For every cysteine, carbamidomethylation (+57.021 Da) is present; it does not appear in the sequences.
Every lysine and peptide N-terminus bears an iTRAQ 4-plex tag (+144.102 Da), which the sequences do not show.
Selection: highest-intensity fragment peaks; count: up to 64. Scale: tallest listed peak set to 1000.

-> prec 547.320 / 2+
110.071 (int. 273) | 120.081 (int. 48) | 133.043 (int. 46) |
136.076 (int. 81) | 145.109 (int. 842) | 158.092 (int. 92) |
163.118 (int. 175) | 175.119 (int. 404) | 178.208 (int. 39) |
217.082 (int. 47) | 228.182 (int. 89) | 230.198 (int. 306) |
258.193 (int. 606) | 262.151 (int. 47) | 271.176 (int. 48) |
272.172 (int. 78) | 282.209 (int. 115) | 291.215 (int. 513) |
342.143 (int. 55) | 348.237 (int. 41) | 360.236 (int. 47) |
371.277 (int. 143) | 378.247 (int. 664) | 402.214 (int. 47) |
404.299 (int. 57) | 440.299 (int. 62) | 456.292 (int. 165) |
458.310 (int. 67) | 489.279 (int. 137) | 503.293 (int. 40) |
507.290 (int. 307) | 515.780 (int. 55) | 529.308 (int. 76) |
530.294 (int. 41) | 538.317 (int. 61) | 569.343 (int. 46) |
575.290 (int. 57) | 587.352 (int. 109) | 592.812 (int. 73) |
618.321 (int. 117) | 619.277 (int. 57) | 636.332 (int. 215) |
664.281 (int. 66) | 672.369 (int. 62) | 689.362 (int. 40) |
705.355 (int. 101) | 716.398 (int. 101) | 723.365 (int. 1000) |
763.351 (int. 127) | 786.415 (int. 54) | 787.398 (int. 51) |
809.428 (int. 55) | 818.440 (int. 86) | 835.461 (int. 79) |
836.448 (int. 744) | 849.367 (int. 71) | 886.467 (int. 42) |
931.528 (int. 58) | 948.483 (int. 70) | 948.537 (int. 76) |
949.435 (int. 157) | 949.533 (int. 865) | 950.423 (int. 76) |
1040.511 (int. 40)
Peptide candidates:
#1 LISEESK (very strong, 98%)
Mods: only the fixed ones
Chemical formula: C42[13C]6H84N10[15N]2O16
Calculated mass: 1092.6270 Da
Matched intensity: 60%
Bonds covered: 6 of 6
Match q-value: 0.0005
Order not fixed by the main ion series: none
Peak labels: 723.365 y5+, 145.109 tag ion, 836.448 y6+, 378.247 y2+, 258.193 b1+, 291.215 y1+, 507.290 y3+, 230.198 a1+, 636.332 y4+, 371.277 b2+, 489.279 y3-H2O+, 618.321 y4-H2O+, 587.352 b4+, 705.355 y5-H2O+, 716.398 b5+, 818.440 y6-H2O+, 458.310 b3+, 440.299 b3-H2O+, 538.317 prec-H2O++, 360.236 y2-H2O+, 217.082 internal-SE, 569.343 b4-H2O+

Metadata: organism=Mus musculus. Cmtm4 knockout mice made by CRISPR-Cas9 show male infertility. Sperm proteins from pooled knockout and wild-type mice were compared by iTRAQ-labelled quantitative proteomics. Conditions of this sample: material: sperm; itraq mix: Cmtm4 knockout and wild type. Enzyme: trypsin. MS used: Q Exactive.